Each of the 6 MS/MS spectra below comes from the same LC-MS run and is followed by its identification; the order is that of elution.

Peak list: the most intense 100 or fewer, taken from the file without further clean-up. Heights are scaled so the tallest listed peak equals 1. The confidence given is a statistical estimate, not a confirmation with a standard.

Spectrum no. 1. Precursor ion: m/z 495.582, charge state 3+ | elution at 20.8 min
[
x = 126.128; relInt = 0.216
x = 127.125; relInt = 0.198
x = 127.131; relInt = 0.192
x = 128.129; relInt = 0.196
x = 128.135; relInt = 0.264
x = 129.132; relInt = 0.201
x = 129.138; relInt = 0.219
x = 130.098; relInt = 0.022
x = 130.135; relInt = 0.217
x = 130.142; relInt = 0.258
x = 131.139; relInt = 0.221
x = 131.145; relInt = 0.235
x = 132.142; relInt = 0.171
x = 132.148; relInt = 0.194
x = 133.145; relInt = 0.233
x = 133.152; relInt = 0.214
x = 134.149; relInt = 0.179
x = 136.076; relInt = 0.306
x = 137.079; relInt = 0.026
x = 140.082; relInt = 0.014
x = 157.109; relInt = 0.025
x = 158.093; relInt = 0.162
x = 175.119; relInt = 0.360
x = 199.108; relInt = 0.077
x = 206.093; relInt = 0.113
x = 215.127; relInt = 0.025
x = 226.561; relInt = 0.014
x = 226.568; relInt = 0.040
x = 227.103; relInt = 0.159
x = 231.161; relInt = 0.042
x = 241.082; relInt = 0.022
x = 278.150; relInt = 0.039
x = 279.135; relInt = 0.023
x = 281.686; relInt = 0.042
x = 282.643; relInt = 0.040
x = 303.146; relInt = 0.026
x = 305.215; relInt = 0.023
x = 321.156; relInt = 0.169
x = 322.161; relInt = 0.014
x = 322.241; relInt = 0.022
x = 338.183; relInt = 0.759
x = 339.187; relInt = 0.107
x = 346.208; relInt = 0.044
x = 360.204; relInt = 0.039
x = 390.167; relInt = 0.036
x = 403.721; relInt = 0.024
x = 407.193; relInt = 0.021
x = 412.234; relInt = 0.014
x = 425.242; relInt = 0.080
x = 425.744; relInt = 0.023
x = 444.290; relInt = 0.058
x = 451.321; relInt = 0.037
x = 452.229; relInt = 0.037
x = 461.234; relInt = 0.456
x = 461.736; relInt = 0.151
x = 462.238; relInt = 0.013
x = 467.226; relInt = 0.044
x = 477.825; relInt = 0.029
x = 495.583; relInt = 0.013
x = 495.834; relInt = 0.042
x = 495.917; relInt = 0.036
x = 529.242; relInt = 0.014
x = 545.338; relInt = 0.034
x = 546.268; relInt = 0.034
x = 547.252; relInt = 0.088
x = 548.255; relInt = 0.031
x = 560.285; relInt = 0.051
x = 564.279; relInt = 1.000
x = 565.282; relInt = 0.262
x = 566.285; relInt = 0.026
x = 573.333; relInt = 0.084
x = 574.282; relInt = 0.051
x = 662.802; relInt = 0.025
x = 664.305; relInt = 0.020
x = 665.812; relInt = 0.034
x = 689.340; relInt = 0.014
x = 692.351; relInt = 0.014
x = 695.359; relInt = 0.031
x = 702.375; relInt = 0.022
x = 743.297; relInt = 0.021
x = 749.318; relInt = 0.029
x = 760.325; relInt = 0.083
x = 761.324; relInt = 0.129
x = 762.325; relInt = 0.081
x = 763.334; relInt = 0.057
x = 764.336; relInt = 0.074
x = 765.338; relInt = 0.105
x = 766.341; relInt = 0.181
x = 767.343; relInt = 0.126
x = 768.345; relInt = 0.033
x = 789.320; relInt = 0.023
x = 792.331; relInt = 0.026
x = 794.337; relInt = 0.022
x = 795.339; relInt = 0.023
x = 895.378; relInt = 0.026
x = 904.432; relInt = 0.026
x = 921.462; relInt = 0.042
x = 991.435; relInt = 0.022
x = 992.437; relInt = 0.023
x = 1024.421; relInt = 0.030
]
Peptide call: [TMTpro]-REESDPEYR (prob. 99%)
Taxon: Rattus norvegicus
Assigned peaks: tag reporter (126.128), tag reporter (127.125), tag reporter (127.131), tag reporter (128.129), tag reporter (128.135), tag reporter (129.132), tag reporter (129.138), tag reporter (130.135), tag reporter (130.142), tag reporter (131.139), tag reporter (131.145), tag reporter (132.142), tag reporter (132.148), tag reporter (133.145), tag reporter (133.152), tag reporter (134.149), Imm-Y (136.076), Imm-Y isotope (137.079), y1-H2O (157.109), y1-NH3 (158.093), y1 (175.119), int(PE-CO) (199.108), int(PE) (227.103), b1 2+ (231.161), y4 2+ (282.643), intact tag (305.215), y2-NH3 (321.156), y2-NH3 isotope (322.161), y2 (338.183), y2 isotope (339.187), b3 2+ (360.204), int(PEY) (390.167), b4 2+ (403.721), b5-H2O 2+ (452.229), b5 2+ (461.234), b5 2+ isotope (461.736), b5 2+ 2nd isotope (462.238), y3 (467.226), prec 3+ (495.583), y4-H2O (546.268), y4-NH3 (547.252), y4-NH3 isotope (548.255), y4 (564.279), y4 isotope (565.282), y4 2nd isotope (566.285), b2-NH3 (573.333), b7 2+ (574.282), b3-NH3 (702.375), y6-NH3 (749.318), y6 (766.341), y6 isotope (767.343), y6 2nd isotope (768.345), y7 (895.378), b5-NH3 (904.432), b5 (921.462), y8 (1024.421)

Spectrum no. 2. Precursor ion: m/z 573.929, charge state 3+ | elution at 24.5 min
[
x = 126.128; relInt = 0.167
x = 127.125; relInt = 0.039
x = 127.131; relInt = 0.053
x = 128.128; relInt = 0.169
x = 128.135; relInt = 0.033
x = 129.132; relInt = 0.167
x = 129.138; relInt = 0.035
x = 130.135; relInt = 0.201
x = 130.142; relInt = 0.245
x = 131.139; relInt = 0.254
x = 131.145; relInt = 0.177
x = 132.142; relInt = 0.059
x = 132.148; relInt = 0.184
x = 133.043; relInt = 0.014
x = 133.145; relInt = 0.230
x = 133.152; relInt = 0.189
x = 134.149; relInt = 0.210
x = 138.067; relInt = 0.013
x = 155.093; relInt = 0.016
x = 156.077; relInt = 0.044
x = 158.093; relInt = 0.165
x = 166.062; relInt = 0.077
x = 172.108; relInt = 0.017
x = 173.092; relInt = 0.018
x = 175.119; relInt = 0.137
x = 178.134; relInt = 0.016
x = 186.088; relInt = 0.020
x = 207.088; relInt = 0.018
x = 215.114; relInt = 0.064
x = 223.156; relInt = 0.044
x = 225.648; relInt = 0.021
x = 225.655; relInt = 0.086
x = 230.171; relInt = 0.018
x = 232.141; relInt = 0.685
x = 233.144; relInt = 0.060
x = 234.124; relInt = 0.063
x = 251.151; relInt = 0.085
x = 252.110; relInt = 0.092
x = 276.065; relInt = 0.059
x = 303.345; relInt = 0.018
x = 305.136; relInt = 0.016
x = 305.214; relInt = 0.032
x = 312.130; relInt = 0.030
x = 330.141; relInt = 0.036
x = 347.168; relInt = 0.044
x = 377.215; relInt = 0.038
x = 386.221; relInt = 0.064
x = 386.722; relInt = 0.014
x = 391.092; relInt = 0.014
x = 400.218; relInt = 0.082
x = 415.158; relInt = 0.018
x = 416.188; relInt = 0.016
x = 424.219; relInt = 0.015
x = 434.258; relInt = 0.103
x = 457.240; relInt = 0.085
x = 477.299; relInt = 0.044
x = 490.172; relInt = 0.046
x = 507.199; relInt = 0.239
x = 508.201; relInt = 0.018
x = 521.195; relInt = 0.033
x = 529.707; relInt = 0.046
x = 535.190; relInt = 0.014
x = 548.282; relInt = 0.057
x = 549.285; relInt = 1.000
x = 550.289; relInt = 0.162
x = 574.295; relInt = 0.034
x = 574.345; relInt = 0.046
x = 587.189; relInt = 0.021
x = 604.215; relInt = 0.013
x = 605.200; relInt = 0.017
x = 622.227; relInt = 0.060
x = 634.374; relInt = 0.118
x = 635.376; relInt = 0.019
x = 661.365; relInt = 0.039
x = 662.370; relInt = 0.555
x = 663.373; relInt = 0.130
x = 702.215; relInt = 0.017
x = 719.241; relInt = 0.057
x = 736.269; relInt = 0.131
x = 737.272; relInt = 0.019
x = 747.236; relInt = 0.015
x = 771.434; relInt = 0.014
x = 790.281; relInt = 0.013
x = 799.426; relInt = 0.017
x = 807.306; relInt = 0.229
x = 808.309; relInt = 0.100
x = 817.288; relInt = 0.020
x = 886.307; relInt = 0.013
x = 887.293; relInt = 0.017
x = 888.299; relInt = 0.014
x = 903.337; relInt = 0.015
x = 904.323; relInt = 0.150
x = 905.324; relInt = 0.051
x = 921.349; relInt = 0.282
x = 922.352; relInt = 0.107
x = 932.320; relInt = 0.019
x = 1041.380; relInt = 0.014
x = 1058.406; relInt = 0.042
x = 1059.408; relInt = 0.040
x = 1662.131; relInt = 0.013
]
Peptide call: [TMTpro]-EDLHNANDC[Carbamidomethyl]DGR (prob. 99%)
Taxon: Rattus norvegicus
Assigned peaks: tag reporter (126.128), tag reporter (127.125), tag reporter (127.131), tag reporter (128.128), tag reporter (128.135), tag reporter (129.132), tag reporter (129.138), tag reporter (130.135), tag reporter (130.142), tag reporter (131.139), tag reporter (131.145), tag reporter (132.142), tag reporter (132.148), Imm-C(cam) (133.043), tag reporter (133.145), tag reporter (133.152), tag reporter (134.149), y1-NH3 (158.093), y1 (175.119), int(NA) (186.088), y2-NH3 (215.114), int(LH-CO) (223.156), y2 (232.141), y2 isotope (233.144), int(LH) (251.151), int(HN) (252.110), int(DC[Carbamidomethyl]) (276.065), intact tag (305.214), y3-NH3 (330.141), y3 (347.168), int(DC[Carbamidomethyl]D) (391.092), b4 2+ (400.218), int(NAND) (415.158), b1 (434.258), b5 2+ (457.240), y4-NH3 (490.172), y4 (507.199), y4 isotope (508.201), y9-NH3 2+ (521.195), y9 2+ (529.707), b2 (549.285), b2 isotope (550.289), y5-H2O (604.215), y5-NH3 (605.200), y5 (622.227), a3 (634.374), a3 isotope (635.376), b3 (662.370), b3 isotope (663.373), y6-NH3 (719.241), y6 (736.269), y6 isotope (737.272), a4 (771.434), y7-NH3 (790.281), b4 (799.426), y7 (807.306), y7 isotope (808.309), y8-H2O (903.337), y8-NH3 (904.323), y8-NH3 isotope (905.324), y8 (921.349), y8 isotope (922.352), y9-NH3 (1041.380), y9 (1058.406), y9 isotope (1059.408)

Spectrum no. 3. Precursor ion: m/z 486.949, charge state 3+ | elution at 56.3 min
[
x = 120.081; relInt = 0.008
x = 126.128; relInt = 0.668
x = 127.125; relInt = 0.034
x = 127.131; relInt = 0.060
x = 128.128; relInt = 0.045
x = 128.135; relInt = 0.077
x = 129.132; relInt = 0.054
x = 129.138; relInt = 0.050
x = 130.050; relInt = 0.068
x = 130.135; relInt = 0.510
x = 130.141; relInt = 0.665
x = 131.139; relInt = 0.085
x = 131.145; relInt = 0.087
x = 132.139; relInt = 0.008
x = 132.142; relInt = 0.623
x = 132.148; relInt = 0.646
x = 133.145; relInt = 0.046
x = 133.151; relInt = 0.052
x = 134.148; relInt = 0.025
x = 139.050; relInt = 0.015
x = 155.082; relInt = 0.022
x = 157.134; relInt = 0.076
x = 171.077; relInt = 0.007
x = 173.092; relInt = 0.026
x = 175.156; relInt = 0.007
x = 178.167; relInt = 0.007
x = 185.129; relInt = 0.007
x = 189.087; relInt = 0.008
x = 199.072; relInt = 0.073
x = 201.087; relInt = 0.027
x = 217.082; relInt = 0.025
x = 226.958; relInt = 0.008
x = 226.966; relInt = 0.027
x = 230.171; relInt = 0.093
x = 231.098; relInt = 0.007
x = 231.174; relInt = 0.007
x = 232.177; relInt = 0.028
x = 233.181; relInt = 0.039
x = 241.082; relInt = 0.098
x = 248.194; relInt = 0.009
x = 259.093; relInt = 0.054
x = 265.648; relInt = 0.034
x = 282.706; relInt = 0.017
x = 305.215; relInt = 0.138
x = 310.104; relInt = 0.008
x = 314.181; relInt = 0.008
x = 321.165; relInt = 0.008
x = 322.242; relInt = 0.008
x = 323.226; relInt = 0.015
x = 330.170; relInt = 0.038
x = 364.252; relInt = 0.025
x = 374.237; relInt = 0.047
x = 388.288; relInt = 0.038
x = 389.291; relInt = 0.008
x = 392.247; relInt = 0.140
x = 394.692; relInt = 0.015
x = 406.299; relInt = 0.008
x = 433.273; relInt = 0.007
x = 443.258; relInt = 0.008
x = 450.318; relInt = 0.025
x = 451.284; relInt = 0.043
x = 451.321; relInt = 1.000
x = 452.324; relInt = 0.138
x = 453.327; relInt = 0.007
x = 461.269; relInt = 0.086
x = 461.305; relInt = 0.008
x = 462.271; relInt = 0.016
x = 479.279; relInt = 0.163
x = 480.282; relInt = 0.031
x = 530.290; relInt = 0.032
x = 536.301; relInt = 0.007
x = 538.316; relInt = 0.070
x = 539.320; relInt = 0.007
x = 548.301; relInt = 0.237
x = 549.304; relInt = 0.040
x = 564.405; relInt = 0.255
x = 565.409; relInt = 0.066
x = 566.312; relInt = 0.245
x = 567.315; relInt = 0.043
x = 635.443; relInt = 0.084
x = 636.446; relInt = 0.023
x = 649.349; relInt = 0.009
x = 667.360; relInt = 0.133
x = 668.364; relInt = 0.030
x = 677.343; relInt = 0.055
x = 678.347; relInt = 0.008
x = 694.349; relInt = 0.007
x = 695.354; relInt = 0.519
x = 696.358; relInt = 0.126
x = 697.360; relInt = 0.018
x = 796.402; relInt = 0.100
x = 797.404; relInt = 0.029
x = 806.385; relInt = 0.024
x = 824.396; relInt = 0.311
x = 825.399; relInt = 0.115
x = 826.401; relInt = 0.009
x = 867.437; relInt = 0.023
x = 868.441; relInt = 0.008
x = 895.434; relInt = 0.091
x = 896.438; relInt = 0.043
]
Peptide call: [TMTpro]-SSSEEALK[TMTpro] (prob. 99%)
Taxon: Rattus norvegicus
Assigned peaks: tag reporter (126.128), tag reporter (127.125), tag reporter (127.131), tag reporter (128.128), tag reporter (128.135), tag reporter (129.132), tag reporter (129.138), tag reporter (130.135), tag reporter (130.141), tag reporter (131.139), tag reporter (131.145), tag reporter (132.139), tag reporter (132.142), tag reporter (132.148), tag reporter (133.145), tag reporter (133.151), tag reporter (134.148), int(AL-CO) (157.134), int(EA-CO) (173.092), int(AL) (185.129), int(SE-CO) (189.087), int(SE-H2O) (199.072), int(EA) (201.087), int(SE) (217.082), int(EE-CO) (231.098), int(EE-H2O) (241.082), int(EE) (259.093), y2 2+ (282.706), intact tag (305.215), a1 (364.252), y4-NH3 2+ (374.237), b1 (392.247), a2 (451.284), y1 (451.321), y1 isotope (452.324), y1 2nd isotope (453.327), b2-H2O (461.269), b2-H2O isotope (462.271), b2 (479.279), b2 isotope (480.282), a3 (538.316), a3 isotope (539.320), b3-H2O (548.301), b3-H2O isotope (549.304), y2 (564.405), y2 isotope (565.409), b3 (566.312), b3 isotope (567.315), y3 (635.443), y3 isotope (636.446), a4 (667.360), a4 isotope (668.364), b4-H2O (677.343), b4-H2O isotope (678.347), b4 (695.354), b4 isotope (696.358), b4 2nd isotope (697.360), a5 (796.402), a5 isotope (797.404), b5-H2O (806.385), b5 (824.396), b5 isotope (825.399), b5 2nd isotope (826.401), a6 (867.437), a6 isotope (868.441), b6 (895.434), b6 isotope (896.438)

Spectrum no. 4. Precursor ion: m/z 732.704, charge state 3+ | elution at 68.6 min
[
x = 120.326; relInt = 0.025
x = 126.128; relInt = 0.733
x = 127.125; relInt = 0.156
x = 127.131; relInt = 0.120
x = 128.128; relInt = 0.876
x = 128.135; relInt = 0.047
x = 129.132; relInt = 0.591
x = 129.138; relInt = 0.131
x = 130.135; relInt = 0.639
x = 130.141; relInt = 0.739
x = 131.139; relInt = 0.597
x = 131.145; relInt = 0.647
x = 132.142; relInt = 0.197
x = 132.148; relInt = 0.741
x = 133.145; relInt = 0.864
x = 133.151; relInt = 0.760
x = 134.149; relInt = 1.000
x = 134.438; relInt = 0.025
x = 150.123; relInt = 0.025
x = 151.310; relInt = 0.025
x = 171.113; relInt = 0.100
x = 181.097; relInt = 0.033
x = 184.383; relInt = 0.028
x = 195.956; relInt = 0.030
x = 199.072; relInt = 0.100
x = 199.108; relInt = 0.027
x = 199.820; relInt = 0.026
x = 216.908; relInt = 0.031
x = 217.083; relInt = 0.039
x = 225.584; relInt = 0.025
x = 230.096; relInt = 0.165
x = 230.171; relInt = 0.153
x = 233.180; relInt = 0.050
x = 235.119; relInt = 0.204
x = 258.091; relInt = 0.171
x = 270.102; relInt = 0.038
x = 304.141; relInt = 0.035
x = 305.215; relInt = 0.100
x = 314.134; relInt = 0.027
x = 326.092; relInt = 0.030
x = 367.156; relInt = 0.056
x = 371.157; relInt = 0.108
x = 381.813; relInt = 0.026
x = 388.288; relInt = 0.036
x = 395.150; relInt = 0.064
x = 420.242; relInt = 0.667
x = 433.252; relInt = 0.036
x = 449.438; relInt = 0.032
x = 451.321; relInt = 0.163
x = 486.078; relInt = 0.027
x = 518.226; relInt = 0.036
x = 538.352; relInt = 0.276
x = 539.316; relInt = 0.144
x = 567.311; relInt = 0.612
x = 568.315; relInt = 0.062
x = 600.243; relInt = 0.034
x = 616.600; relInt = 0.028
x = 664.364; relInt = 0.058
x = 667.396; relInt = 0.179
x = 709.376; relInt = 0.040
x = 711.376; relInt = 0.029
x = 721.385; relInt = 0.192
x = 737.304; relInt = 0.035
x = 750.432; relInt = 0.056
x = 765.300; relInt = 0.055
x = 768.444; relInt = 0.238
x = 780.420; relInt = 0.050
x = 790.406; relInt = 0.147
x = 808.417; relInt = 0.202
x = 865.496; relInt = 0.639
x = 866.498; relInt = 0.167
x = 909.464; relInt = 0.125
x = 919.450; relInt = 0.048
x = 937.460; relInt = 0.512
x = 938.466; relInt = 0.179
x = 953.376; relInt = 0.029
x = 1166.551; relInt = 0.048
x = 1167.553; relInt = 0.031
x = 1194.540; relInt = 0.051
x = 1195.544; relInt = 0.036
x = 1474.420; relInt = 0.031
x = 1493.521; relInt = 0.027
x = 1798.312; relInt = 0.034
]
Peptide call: [TMTpro]-DFPGSEPC[Carbamidomethyl]HPTESK[TMTpro] (prob. 99%)
Taxon: Rattus norvegicus
Assigned peaks: tag reporter (126.128), tag reporter (127.125), tag reporter (127.131), tag reporter (128.128), tag reporter (128.135), tag reporter (129.132), tag reporter (129.138), tag reporter (130.135), tag reporter (130.141), tag reporter (131.139), tag reporter (131.145), tag reporter (132.142), tag reporter (132.148), tag reporter (133.145), tag reporter (133.151), tag reporter (134.149), int(PT-CO) (171.113), int(PT-H2O) (181.097), int(SE-H2O) (199.072), int(PT) (199.108), int(SE) (217.083), int(PC[Carbamidomethyl]-CO) (230.096), int(HP) (235.119), int(PC[Carbamidomethyl]) (258.091), intact tag (305.215), int(SEP) (314.134), int(PGSE) (371.157), int(PC[Carbamidomethyl]H) (395.150), b1 (420.242), y5 2+ (433.252), y1 (451.321), y2 (538.352), a2 (539.316), b2 (567.311), b2 isotope (568.315), b3 (664.364), y3 (667.396), b4 (721.385), y4-H2O (750.432), y4 (768.444), a5 (780.420), b5-H2O (790.406), b5 (808.417), y5 (865.496), y5 isotope (866.498), a6 (909.464), b6-H2O (919.450), b6 (937.460), b6 isotope (938.466), a8 (1166.551), a8 isotope (1167.553), b8 (1194.540), b8 isotope (1195.544)

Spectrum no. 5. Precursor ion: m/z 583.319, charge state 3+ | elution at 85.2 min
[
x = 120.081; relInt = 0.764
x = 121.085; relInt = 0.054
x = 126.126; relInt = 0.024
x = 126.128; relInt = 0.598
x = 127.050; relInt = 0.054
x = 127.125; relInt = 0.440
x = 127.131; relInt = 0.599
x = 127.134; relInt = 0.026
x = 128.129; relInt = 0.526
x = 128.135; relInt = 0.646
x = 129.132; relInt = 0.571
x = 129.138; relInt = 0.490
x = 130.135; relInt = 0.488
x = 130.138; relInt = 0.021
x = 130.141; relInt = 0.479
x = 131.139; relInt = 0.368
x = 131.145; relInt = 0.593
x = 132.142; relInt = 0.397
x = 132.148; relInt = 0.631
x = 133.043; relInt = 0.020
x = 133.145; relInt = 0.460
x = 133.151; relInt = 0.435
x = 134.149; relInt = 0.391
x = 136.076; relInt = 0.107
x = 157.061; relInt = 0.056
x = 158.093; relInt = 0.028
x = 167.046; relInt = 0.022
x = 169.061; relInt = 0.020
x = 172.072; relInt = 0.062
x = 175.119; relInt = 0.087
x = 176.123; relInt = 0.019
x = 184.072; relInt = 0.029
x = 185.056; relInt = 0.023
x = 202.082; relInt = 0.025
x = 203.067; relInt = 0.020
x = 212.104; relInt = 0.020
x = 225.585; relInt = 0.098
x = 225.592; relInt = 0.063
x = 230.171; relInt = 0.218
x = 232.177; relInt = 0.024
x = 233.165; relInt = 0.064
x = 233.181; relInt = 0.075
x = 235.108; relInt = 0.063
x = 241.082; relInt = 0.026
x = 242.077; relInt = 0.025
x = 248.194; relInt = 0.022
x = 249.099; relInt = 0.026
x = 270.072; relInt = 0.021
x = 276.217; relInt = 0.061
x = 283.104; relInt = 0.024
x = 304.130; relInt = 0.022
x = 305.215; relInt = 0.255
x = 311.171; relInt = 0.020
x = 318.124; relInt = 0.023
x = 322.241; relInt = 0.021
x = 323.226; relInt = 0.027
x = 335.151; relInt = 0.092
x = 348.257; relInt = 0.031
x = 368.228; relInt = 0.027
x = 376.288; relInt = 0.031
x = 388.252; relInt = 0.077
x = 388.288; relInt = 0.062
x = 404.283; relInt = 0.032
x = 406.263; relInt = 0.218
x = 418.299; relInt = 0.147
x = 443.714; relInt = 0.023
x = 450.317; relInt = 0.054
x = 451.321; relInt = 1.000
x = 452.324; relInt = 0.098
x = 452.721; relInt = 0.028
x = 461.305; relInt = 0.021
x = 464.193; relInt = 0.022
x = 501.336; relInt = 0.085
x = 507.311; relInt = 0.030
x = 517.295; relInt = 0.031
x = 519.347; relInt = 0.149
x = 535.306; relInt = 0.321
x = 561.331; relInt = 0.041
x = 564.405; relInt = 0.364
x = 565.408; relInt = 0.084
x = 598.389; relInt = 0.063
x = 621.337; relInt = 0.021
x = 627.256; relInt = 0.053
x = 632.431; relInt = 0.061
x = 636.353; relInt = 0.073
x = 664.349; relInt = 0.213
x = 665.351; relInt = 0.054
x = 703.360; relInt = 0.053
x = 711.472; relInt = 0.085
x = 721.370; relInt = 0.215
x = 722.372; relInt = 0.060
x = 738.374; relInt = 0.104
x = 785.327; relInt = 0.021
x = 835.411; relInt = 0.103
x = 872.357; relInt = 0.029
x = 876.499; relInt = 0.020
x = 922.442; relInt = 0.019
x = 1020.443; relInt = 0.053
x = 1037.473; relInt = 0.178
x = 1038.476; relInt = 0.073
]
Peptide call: [TMTpro]-TEEGNSDFLK[TMTpro] (prob. 99%)
Taxon: Rattus norvegicus
Assigned peaks: Imm-F (120.081), Imm-F isotope (121.085), tag reporter (126.126), tag reporter (126.128), tag reporter (127.125), tag reporter (127.131), tag reporter (127.134), tag reporter (128.129), tag reporter (128.135), tag reporter (129.132), tag reporter (129.138), tag reporter (130.135), tag reporter (130.138), tag reporter (130.141), tag reporter (131.139), tag reporter (131.145), tag reporter (132.142), tag reporter (132.148), tag reporter (133.145), tag reporter (133.151), tag reporter (134.149), int(GN) (172.072), int(NS-H2O) (184.072), int(SD-H2O) (185.056), int(NS) (202.082), int(SD) (203.067), intact tag (305.215), b1 (406.263), y1 (451.321), y1 isotope (452.324), a2 (507.311), b2-H2O (517.295), b2 (535.306), y2 (564.405), y2 isotope (565.408), a3 (636.353), b3 (664.349), b3 isotope (665.351), b4-H2O (703.360), y3 (711.472), b4 (721.370), b4 isotope (722.372), b5 (835.411), b6 (922.442), b7-NH3 (1020.443), b7 (1037.473), b7 isotope (1038.476)
Further peaks fit a co-eluting peptide: [TMTpro]-LTLEDSGTYEC[Carbamidomethyl]R/3 at m/z 583.29, with y1 (175.119), y2 (335.151), y3 (464.193), b2 (519.347), y4 (627.256), b3 (632.431), y6 (785.327), y7 (872.357), b5 (876.499)

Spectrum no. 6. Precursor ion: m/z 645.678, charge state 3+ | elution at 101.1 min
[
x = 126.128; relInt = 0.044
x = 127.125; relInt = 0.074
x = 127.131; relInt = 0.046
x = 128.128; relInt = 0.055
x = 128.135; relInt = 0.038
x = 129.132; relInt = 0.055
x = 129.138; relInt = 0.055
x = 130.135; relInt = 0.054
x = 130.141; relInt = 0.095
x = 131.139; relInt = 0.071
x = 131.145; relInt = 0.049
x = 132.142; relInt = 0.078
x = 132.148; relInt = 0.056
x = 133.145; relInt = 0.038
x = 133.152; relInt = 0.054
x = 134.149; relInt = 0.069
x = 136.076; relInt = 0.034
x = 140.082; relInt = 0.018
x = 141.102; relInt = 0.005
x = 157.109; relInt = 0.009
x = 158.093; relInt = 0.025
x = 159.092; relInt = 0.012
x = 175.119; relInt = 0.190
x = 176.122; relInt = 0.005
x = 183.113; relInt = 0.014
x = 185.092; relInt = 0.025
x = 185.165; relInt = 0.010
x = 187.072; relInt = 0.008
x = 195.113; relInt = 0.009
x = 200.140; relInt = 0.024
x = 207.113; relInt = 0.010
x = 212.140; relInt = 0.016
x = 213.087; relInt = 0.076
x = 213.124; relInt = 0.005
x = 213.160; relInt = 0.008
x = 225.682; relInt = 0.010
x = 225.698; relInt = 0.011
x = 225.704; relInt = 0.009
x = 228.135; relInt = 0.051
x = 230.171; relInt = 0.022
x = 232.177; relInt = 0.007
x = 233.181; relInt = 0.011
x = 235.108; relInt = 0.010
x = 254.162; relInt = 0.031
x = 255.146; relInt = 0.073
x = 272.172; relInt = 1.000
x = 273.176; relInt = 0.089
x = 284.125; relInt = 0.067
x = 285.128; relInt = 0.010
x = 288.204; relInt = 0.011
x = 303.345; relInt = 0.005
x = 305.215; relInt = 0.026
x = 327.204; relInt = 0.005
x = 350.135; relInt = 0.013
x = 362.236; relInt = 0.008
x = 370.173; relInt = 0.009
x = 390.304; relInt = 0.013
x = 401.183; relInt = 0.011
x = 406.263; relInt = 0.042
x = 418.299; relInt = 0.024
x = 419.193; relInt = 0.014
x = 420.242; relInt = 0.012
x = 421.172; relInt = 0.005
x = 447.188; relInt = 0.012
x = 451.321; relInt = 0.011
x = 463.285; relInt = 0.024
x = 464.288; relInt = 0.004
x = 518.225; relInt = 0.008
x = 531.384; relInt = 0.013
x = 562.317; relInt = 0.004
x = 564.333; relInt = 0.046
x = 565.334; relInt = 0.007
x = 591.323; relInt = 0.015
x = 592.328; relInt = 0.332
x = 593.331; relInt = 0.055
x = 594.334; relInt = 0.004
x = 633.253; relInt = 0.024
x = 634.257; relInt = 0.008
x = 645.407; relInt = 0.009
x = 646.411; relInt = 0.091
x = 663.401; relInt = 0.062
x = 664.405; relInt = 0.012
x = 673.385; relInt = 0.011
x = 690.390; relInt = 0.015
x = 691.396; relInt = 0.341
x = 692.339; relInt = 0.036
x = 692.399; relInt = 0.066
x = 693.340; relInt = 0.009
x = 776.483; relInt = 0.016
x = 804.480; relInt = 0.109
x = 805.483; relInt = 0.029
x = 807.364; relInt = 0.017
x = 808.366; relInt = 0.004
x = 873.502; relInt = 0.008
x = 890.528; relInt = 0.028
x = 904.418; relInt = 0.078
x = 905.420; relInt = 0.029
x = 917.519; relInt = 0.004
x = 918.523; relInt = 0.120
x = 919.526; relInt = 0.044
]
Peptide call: [TMTpro]-TGEVLNIPDAYADPR (prob. 99%)
Taxon: Rattus norvegicus
Assigned peaks: tag reporter (126.128), tag reporter (127.125), tag reporter (127.131), tag reporter (128.128), tag reporter (128.135), tag reporter (129.132), tag reporter (129.138), tag reporter (130.135), tag reporter (130.141), tag reporter (131.139), tag reporter (131.145), tag reporter (132.142), tag reporter (132.148), tag reporter (133.145), tag reporter (133.152), tag reporter (134.149), Imm-Y (136.076), y1-H2O (157.109), y1-NH3 (158.093), y1 (175.119), y1 isotope (176.122), int(PD-CO) (185.092), int(VL-CO) (185.165), int(GE) (187.072), int(LN-CO) (200.140), int(AY-CO) (207.113), int(PD) (213.087), int(VL) (213.160), int(LN) (228.135), int(AY) (235.108), y2-H2O (254.162), y2-NH3 (255.146), y2 (272.172), y2 isotope (273.176), int(PDA) (284.125), int(PDA) isotope (285.128), intact tag (305.215), int(VLN) (327.204), int(DAY) (350.135), y3-NH3 (370.173), b1 (406.263), int(DAYA) (421.172), int(PDAY) (447.188), b2 (463.285), b2 isotope (464.288), int(PDAYA) (518.225), a3 (564.333), a3 isotope (565.334), b3 (592.328), b3 isotope (593.331), b3 2nd isotope (594.334), int(PDAYAD) (633.253), int(PDAYAD) isotope (634.257), a4 (663.401), a4 isotope (664.405), b4-H2O (673.385), b4 (691.396), y6 (692.339), b4 isotope (692.399), y6 isotope (693.340), a5 (776.483), b5 (804.480), b5 isotope (805.483), y7 (807.364), y7 isotope (808.366), a6 (890.528), y8 (904.418), y8 isotope (905.420), b6 (918.523), b6 isotope (919.526)

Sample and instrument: Source species: Rattus norvegicus. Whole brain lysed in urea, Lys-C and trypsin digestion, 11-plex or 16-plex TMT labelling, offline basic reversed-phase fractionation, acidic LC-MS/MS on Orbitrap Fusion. Conditions of this sample: material: whole brain. Proteins were subjected to digestion with trypsin. Instrument: Orbitrap Fusion (fragmentation by HCD).